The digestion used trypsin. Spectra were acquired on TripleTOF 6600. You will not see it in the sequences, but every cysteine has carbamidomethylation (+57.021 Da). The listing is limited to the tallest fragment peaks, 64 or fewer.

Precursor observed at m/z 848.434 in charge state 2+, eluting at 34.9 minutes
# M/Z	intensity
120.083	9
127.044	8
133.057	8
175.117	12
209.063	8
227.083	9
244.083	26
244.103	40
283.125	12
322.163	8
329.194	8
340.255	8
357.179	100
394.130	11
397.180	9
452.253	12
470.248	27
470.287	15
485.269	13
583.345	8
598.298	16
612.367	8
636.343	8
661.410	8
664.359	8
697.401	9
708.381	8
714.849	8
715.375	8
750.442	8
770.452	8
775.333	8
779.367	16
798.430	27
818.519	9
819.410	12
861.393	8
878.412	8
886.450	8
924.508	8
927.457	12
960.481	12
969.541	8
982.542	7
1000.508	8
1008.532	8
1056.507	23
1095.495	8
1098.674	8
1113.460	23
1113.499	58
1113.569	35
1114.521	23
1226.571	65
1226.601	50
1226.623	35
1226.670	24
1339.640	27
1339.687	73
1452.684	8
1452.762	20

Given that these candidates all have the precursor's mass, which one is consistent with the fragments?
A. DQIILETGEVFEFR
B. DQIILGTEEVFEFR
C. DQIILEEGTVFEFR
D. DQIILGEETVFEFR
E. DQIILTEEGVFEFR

D - DQIILGEETVFEFR.

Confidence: 0.99
Fragment assignments: 120.083 = F immonium, 175.117 = y1, 244.083 = b2, 329.194 = a3, 340.255 = internal IIL, 357.179 = b3, 452.253 = b4-18, 470.248 = b4, 583.345 = b5, 598.298 = y4, 798.430 = y6, 927.457 = y7, 1056.507 = y8, 1095.495 = y9-18, 1113.499 = y9, 1114.521 = y9 isotope, 1226.601 = y10, 1339.687 = y11, 1452.762 = y12